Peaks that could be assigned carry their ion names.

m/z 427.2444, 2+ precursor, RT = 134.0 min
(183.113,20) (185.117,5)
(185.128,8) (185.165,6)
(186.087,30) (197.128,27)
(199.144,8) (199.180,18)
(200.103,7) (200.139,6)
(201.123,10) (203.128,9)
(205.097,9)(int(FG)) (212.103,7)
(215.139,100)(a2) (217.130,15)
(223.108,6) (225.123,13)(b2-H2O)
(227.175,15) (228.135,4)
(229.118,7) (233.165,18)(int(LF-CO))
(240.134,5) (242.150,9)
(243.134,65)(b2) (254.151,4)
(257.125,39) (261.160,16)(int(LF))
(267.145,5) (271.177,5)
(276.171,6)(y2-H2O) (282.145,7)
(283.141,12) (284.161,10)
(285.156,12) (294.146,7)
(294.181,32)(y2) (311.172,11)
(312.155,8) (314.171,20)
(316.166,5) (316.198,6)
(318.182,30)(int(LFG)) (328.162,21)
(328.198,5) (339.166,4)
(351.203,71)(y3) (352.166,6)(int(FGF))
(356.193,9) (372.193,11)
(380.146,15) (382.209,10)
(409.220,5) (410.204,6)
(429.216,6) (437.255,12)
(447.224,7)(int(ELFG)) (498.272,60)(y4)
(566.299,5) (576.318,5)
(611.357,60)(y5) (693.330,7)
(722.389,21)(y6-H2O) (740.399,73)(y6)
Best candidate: IELFGFK - 99%
Molecular formula: C43H64N8O10 | Calculated mass: 852.4745 Da | Precursor mass error: -0.3 ppm | Intensity explained: 54% | Protein match: Chromosome partition protein Smc (smc, Q8KBS6) | Protein positions: 6-12 | Protein's organism: Chlorobaculum tepidum | Precursor neutral mass: 852.474 Da

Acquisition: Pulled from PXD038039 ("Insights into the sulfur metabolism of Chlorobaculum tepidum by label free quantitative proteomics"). Species: Chlorobaculum tepidum TLS. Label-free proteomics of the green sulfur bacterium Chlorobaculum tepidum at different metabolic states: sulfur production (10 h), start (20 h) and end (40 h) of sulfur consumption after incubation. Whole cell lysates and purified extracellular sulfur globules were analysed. Experimental condition: material: whole cell lysate; time: 20 hours post incubation. Digestion of the proteins employed trypsin. How were the ions fragmented? By HCD.